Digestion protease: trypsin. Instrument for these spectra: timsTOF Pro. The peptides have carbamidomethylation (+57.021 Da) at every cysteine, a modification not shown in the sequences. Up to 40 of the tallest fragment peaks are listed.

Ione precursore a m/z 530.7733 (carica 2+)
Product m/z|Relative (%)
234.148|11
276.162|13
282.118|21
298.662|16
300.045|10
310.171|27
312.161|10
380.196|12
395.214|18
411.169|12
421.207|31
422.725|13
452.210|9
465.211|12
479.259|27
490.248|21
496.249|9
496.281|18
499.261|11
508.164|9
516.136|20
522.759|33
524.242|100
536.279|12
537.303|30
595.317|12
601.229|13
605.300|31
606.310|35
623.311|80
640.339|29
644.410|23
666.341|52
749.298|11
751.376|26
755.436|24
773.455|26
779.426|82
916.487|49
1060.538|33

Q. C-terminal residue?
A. K, that is, lysine.

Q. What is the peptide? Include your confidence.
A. SGHIEVQYK
Estimated confidence: firm

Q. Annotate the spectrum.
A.
282.118	b3
310.171	y2
312.161	b6^2
421.207	y3-17
479.259	internal HIEV
496.249	a5
524.242	b5
537.303	y4
595.317	a6
605.300	b6-18
623.311	b6
666.341	y5
751.376	b7
779.426	y6
916.487	y7
1060.538	parent

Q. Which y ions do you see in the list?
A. y2, y4, y5, y6 and y7.

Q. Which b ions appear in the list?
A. b3, b5, b6 and b7.

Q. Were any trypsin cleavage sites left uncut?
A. Missed cleavages: none.